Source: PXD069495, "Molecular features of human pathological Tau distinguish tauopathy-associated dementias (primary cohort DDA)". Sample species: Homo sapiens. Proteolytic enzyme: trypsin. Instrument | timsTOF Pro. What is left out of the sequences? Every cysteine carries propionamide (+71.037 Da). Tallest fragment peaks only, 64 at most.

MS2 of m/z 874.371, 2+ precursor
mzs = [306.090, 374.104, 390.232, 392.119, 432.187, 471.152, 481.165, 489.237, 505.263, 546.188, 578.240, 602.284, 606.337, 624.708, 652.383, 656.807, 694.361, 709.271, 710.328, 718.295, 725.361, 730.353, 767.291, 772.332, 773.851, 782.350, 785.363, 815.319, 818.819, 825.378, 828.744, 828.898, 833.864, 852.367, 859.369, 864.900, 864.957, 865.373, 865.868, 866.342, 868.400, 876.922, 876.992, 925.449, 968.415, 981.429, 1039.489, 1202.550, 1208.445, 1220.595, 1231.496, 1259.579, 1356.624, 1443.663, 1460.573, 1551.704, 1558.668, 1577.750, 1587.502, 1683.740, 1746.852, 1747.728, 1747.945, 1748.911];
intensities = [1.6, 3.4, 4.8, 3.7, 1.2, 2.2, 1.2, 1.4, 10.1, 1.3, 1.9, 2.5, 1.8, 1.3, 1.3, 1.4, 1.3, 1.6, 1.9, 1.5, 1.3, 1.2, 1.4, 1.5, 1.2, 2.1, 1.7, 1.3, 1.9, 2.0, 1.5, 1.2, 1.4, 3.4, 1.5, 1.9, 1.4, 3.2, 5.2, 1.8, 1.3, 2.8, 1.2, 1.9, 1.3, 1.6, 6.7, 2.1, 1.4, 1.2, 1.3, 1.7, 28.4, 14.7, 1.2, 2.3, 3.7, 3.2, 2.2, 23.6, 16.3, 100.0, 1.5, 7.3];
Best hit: [+42.0106]-M[+15.9949]DSPGYNCFVDKDK (confidence 99%)
Modified residues: acetylation on the N-terminus and oxidation on M1 | Formula: C74H110N18O27S2 | Calculated mass: 1746.7229 Da | Intensity explained: 62% | Backbone bonds with an ion: 9 of 13 | Neutral mass: 1746.727 Da
Assignments: 390.232 (y3), 505.263 (y4), 925.449 (y7), 1039.489 (y8), 1202.550 (y9), 1259.579 (y10), 1356.624 (y11), 1443.663 (y12), 1558.668 (y13), 392.119 (b3), 546.188 (b5), 374.104 (b3-H2O), 471.152 (b4-H2O), 865.373 (parent-H2O(2+)), 865.868 (parent-NH3(2+)), 1747.728 (parent), 432.187 (int PGYN)